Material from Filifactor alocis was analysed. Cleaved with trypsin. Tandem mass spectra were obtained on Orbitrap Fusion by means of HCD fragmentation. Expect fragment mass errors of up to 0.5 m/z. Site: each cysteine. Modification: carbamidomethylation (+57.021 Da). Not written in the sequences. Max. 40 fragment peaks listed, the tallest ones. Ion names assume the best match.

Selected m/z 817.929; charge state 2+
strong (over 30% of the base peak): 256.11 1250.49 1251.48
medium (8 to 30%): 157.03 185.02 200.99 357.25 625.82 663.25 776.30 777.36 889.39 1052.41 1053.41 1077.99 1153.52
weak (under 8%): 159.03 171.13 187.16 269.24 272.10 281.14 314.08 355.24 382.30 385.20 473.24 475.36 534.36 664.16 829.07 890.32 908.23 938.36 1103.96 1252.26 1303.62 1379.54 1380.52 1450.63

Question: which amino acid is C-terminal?
Arginine, symbol R.

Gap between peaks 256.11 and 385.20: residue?
A gap of 129.09 fits glutamate (E), residue mass 129.04.

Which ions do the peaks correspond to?
y10 1250.49 | y10 iso1 1251.48 | b3 256.11 | b2 185.02 | y6 776.30 | a2 or y1-18 157.03 | y10^2 625.82 | y7 889.39 | y5 663.25 | a4 357.25 | y8 1052.41 | y9 1153.52 | b4 385.20 | y12 1450.63 | y4 534.36 | y7 iso1 890.32 | y11 1379.54 | y5 iso1 664.16 | y11 iso1 1380.52

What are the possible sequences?
ALAEPTYLLEEMVR
Probability: 99%

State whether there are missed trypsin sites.
The peptide contains none.

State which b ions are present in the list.
b2, b3 and b4.

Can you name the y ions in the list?
y4, y5, y6, y7, y8, y9, y10, y11 and y12.

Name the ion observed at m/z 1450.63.
What appears at m/z 1450.63 is y12, namely the last 12 residues (AEPTYLLEEMVR), charge 1+.